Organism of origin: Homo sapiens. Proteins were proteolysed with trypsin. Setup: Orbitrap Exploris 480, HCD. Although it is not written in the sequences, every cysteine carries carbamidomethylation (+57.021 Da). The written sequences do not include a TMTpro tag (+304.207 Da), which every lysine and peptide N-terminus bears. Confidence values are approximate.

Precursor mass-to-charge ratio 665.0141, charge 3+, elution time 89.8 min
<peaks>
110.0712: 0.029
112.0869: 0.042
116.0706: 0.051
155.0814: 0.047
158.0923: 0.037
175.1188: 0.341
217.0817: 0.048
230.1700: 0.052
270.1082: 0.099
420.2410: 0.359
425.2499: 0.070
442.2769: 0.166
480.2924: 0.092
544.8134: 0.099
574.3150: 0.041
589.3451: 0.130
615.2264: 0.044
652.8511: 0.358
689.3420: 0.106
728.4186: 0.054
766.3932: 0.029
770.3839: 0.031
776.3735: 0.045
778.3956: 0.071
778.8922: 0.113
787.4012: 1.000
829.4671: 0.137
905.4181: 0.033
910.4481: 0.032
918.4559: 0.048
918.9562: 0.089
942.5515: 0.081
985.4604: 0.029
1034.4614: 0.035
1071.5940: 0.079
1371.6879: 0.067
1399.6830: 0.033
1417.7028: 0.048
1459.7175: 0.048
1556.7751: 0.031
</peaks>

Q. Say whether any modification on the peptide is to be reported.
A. No reportable modification.

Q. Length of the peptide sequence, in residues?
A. Peptide length = 15 residues.

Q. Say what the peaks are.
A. 787.40 y14++ | 420.24 b1 | 652.85 y11++ | 175.12 y1 | 442.28 y4 | 829.47 y7-NH3 | 589.35 y5 | 778.89 y14-NH3++ | 689.34 b4 | 544.81 y9++ | 270.11 internal PGD | 480.29 y8++ | 942.55 y8-NH3 | 1071.59 y9-NH3 | 778.40 y14-H2O++ | 425.25 y4-NH3 | 728.42 y6-NH3 | 1459.72 y13-NH3 | 217.08 internal SE | 155.08 internal PG | 776.37 b5 | 615.23 internal PGDSEE | 112.09 Imm-R-NH3 | 574.32 b3 | 158.09 y1-NH3 | 1034.46 b7 | 905.42 b6 | 1556.78 y14-NH3

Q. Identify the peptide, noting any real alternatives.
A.
  DPGDSEELTRFPGLR (99%)

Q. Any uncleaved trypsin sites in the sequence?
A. 1 missed, following R10.